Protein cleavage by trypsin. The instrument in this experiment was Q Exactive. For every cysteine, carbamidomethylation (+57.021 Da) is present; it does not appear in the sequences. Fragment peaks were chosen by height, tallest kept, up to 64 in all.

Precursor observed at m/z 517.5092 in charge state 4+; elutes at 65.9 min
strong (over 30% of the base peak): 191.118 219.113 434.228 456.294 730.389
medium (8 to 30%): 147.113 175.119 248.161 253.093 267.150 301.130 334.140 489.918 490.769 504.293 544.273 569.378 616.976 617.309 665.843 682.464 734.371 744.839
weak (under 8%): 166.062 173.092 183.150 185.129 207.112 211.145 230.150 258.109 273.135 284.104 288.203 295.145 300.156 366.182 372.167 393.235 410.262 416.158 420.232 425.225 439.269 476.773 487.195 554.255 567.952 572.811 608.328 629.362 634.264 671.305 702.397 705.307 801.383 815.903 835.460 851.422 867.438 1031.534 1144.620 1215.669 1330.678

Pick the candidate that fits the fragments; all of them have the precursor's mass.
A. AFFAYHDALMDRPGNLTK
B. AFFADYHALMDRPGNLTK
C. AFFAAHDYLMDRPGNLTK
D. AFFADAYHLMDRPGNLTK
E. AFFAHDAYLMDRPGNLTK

It is A, AFFAYHDALMDRPGNLTK.

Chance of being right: 99%
Peak annotations: 191.118 a2; 219.113 b2; 489.918 y13(3+); 734.371 y13(2+); 147.113 y1; 665.843 y12(2+); 301.130 internal YH; 253.093 internal HD; 617.309 y16(3+) iso1; 267.150 internal FF-CO; 248.161 y2; 616.976 y16(3+); 544.273 y14(3+); 608.328 y11(2+); 815.903 y14(2+); 1330.678 y12; 1031.534 y9; 567.952 y15(3+); 273.135 internal YH-CO; 416.158 internal YHD; 629.362 y6; 300.156 internal DAL; 295.145 internal FF; 393.235 y7(2+); 572.811 y10(2+); 366.182 b3; 851.422 y15(2+); 230.150 y2-H2O; 487.195 internal AYHD; 425.225 internal RPGN; 372.167 internal AYH; 185.129 internal AL; 1144.620 y10